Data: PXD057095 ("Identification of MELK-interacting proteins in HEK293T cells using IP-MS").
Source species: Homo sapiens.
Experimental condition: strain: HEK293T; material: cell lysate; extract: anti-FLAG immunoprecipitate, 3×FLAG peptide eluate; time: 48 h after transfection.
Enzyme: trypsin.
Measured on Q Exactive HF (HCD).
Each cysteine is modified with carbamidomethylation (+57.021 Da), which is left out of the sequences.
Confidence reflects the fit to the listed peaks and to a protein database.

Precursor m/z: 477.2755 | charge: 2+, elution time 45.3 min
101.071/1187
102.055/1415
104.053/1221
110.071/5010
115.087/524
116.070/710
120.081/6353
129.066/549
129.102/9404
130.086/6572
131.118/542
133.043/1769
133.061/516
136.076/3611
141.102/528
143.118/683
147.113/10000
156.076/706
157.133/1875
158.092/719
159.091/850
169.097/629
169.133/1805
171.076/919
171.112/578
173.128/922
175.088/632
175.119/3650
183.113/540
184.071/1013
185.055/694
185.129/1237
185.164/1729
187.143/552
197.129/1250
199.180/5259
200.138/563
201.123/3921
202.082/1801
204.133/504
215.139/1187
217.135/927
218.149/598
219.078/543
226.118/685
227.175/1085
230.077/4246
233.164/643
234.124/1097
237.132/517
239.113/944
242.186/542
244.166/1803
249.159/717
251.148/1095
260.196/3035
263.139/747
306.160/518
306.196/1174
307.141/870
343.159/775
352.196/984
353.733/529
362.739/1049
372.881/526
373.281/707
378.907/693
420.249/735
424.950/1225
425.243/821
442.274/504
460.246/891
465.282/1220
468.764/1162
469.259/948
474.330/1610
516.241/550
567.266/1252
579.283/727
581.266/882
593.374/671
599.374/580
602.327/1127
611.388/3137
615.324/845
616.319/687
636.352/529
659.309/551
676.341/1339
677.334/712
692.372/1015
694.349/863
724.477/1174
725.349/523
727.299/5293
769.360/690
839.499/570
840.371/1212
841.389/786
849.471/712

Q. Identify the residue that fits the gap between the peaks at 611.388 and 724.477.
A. Gap: 113.089 | Match: leucine or isoleucine (L/I) | Residue mass: 113.084

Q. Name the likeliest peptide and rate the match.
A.
* NDIHTLLK: 0.99

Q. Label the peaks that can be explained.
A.
y1: 147.113
y2: 260.196
y3: 373.281
y4: 474.330
y5: 611.388
y5++: 306.196
y6: 724.477
y6++: 362.739
y7: 839.499
y7++: 420.249
b2: 230.077
b3: 343.159
b5: 581.266
b6: 694.349
y1-H2O: 129.102
y1-NH3: 130.086
y2-H2O: 242.186
y5-H2O: 593.374
y6-H2O++: 353.733
b6-H2O: 676.341
a2: 202.082
precursor-NH3++: 468.764
internal-IHT: 352.196
internal-IHTL: 465.282
imm H: 110.071

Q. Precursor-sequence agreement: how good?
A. That is an error of +2.4 ppm, since the calculated m/z is 477.2744.